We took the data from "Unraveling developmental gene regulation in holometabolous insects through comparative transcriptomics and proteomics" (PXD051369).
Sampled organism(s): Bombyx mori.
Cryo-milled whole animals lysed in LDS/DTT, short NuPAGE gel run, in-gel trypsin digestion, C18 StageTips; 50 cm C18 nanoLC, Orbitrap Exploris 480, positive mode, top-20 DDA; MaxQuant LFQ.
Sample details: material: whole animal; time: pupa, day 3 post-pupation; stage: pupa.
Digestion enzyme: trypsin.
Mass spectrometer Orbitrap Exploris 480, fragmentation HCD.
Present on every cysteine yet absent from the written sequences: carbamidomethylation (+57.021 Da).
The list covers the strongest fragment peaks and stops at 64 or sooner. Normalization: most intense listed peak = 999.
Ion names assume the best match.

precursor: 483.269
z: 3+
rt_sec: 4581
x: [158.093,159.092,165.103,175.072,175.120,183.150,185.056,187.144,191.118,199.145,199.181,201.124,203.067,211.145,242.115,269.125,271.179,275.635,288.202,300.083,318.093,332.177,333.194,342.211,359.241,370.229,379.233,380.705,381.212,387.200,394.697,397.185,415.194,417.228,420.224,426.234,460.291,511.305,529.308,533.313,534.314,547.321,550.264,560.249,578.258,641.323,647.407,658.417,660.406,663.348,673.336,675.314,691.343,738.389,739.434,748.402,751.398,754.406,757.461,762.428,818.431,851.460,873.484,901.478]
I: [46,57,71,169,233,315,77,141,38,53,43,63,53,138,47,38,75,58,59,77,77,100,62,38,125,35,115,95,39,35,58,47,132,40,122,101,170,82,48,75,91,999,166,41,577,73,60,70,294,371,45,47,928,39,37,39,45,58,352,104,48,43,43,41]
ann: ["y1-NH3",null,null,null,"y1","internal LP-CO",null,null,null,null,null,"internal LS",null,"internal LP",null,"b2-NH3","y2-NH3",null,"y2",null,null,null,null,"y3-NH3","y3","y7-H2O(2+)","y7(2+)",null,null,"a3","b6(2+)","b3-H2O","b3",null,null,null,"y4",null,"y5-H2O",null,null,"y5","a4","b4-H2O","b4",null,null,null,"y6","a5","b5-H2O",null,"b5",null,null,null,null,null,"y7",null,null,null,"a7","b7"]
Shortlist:
* EREYLPLSTALR	0.99
PTMs: none; Theoretical neutral mass: 1446.7831 Da; Cleavages seen: 9 of 11; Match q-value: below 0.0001; Protein match: Aminopeptidase (101745887, I3VR83); Protein positions: 648-659; Precursor neutral mass: 1446.785 Da; Residues whose order the peaks leave open: E1-E3